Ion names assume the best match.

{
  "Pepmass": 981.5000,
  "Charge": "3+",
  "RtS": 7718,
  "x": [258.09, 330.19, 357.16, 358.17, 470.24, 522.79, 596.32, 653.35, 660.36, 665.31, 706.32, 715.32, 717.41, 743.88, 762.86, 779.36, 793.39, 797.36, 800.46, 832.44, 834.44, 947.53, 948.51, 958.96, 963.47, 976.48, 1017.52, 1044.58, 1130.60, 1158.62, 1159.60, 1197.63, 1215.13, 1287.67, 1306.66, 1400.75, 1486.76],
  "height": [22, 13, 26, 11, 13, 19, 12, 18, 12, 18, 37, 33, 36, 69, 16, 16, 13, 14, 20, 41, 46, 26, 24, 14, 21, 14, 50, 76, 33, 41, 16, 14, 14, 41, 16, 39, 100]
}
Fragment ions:
800.46: y7
947.53: y8
1044.58: y9
522.79: y9++
1158.62: y10
1287.67: y11
1400.75: y12
715.32: b13++
706.32: b13-H2O++
762.86: b14-H2O++
Suggested sequence: LGDPAEYAHM(ox)VQTIIENPFLNGEVIR
How sure: 0.90
Lower-ranked matches: none found
Theoretical neutral mass: 2941.4644 Da
Error: +4.7 ppm
Matched intensity: 33%
Cleavages seen: 7 of 25
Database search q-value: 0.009
Measured neutral mass: 2941.478 Da
Residues the ladder does not order: L1-T13, L20-R26

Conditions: The sample is from Cricetulus griseus. The sample: strain: CHO-K1 (monoclonal antibody producing); material: cells; medium: SFM-II; treatment: 37 °C (no shift). Digestion enzyme: trypsin. Fragmentation by HCD; spectra measured on Orbitrap Eclipse.